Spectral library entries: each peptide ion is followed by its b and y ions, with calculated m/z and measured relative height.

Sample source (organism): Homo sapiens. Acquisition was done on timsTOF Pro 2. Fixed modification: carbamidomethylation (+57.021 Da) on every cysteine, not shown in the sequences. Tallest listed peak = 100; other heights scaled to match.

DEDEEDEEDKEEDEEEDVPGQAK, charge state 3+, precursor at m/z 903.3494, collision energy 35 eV
218.1499  6 [y2]
245.0768  22 [b2]
346.2085  7 [y3]
360.1038  15 [b3]
403.2299  6 [y4]
422.2140  4 [y8 2+]
486.7353  8 [y9 2+]
489.1464  23 [b4]
500.2827  100 [y5]
551.2566  19 [y10 2+]
599.3511  27 [y6]
608.7700  3 [y11 2+]
617.7151  8 [b10 2+]
618.1890  13 [b5]
673.2913  10 [y12 2+]
682.2365  7 [b11 2+]
714.3781  20 [y7]
733.2159  11 [b6]
737.8126  6 [y13 2+]
746.7577  7 [b12 2+]
801.8601  7 [y14 2+]
804.2712  12 [b13 2+]
843.4207  20 [y8]
859.3736  7 [y15 2+]
862.2585  9 [b7]
868.7925  6 [b14 2+]
923.8949  6 [y16 2+]
933.3138  7 [b15 2+]
972.4633  9 [y9]
988.4162  5 [y17 2+]
991.3011  3 [b8]
997.8351  11 [b16 2+]
1045.9297  5 [y18 2+]
1055.3485  34 [b17 2+]
1101.5059  6 [y10]
1104.8828  17 [b18 2+]
1106.3280  5 [b9]
1110.4509  4 [y19 2+]
1174.9723  10 [y20 2+]
1181.9199  9 [b20 2+]
1216.5328  4 [y11]
1232.4857  3 [y21 2+]
1234.4230  5 [b10]
1245.9492  4 [b21 2+]
1281.4678  2 [b22 2+]
1297.0070  2 [y22 2+]
1345.5754  4 [y12]
1363.4656  4 [b11]
1474.6180  6 [y13]
1492.5082  5 [b12]
1602.7130  2 [y14]
1607.5352  3 [b13]

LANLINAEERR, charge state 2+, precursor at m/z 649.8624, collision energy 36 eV
299.1714  100 [b3]
331.2201  81 [y2]
412.2554  55 [b4]
639.3824  64 [b6]
660.3423  73 [y5]
710.4196  49 [b7]
774.3853  36 [y6]
887.4694  75 [y7]
968.5048  30 [b9]
1124.6058  16 [b10]

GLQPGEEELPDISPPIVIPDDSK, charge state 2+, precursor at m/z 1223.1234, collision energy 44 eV
561.2515  96 [y5]
582.2882  81 [b6]
674.3356  81 [y6]
711.3308  51 [b7]
773.4039  100 [y7]

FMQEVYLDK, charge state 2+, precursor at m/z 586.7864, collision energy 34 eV
262.1397  100 [y2]
375.2238  100 [y3]
536.2173  10 [b4]
538.2872  83 [y4]
637.3555  75 [y5]
766.3981  43 [y6]
894.4567  23 [y7]
1025.4972  27 [y8]
1026.4601  41 [b8]

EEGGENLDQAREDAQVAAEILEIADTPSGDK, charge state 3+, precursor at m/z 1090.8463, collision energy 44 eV
406.1932  39 [y4]
719.3206  100 [y7]
790.3577  34 [y8]
821.8506  73 [b15 2+]
903.4418  30 [y9]
906.9034  45 [b17 2+]
942.4219  47 [b18 2+]
1006.9432  54 [b19 2+]
1032.4844  66 [y10]
1063.4852  53 [b20 2+]
1120.0273  22 [b21 2+]
1145.5685  23 [y11]
1184.5486  30 [b22 2+]
1276.6091  84 [b24 2+]
1384.6465  38 [b26 2+]
1387.6951  20 [y13]

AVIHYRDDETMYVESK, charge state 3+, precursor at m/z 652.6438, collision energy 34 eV
234.1448  82 [y2]
363.1874  46 [y3]
378.6835  67 [y6 2+]
421.2558  28 [b4]
462.2558  84 [y4]
485.7407  100 [b8 2+]
493.7286  64 [y8 2+]
600.7858  26 [b10 2+]
625.3192  37 [y5]
666.3061  51 [b11 2+]
747.8377  54 [b12 2+]
756.3597  56 [y6]
768.3378  50 [y12 2+]
836.8672  66 [y13 2+]
893.4092  67 [y14 2+]
942.9435  47 [y15 2+]
986.4500  30 [y8]
1331.6049  7 [b11]

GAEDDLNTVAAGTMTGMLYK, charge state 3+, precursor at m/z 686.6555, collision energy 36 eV
310.1761  22 [y2]
356.6885  29 [y6 2+]
373.1354  25 [b4]
423.2602  32 [y3]
488.1623  30 [b5]
554.3007  16 [y4]
601.2464  9 [b6]
611.3221  25 [y5]
672.3385  11 [y13 2+]
712.3698  100 [y6]
715.2893  20 [b7]
816.3370  8 [b8]
843.4103  34 [y7]
843.4155  33 [y16 2+]
915.4054  10 [b9]
944.4580  15 [y8]
965.4503  11 [y18 2+]
1001.4794  27 [y9]
1057.4796  24 [b11]
1072.5166  33 [y10]
1143.5537  27 [y11]

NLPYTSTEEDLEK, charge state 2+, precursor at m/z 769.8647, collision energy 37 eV
488.2504  100 [b4]
504.2664  98 [y4]
633.3090  63 [y5]
762.3516  61 [y6]
777.3777  52 [b7]
863.3993  43 [y7]
950.4313  48 [y8]
1051.4790  55 [y9]
1214.5424  60 [y10]
1311.5951  38 [y11]

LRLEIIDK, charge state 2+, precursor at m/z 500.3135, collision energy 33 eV
262.1397  32 [y2]
375.2238  38 [y3]
488.3079  24 [y4]
512.3191  100 [b4]
617.3505  24 [y5]
625.4032  88 [b5]
730.4345  30 [y6]
738.4872  41 [b6]
853.5142  59 [b7]
886.5356  14 [y7]

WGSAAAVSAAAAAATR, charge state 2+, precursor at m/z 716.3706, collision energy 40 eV
331.1401  37 [b3]
347.2037  32 [y3]
402.1772  20 [b4]
418.2408  19 [y4]
473.2143  23 [b5]
489.2780  26 [y5]
544.2514  26 [b6]
560.3151  14 [y6]
631.3522  40 [y7]
702.3893  52 [y8]
789.4213  100 [y9]
888.4897  42 [y10]
959.5269  93 [y11]
1030.5640  46 [y12]
1101.6011  37 [y13]
1245.6545  12 [y15]

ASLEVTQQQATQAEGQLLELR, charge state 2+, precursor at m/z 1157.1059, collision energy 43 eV
288.2030  87 [y2]
401.2031  65 [b4]
417.2456  49 [y3]
500.2715  86 [b5]
530.3297  86 [y4]
643.4138  89 [y5]
729.3777  14 [b7]
771.4723  30 [y6]
828.4938  82 [y7]
857.4363  66 [b8]
957.5364  37 [y8]
1028.5735  84 [y9]
1056.5320  51 [b10]
1156.6321  33 [y10]
1157.5797  100 [b11]
1257.6797  47 [y11]
1328.7168  34 [y12]
1485.7180  72 [b14]
1584.8340  72 [y14]

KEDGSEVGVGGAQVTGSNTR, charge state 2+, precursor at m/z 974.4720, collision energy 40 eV
373.1718  68 [b3]
517.2253  26 [b5]
635.3107  100 [y6]
646.2679  28 [b6]
745.3363  50 [b7]
901.4261  35 [b9]
1047.5178  43 [y11]
1146.5862  42 [y12]
1203.6077  8 [y13]

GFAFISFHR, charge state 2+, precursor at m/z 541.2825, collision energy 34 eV
276.1343  16 [b3]
312.1779  11 [y2]
459.2463  14 [y3]
546.2783  76 [y4]
623.3188  11 [b6]
659.3624  100 [y5]
806.4308  77 [y6]
877.4679  28 [y7]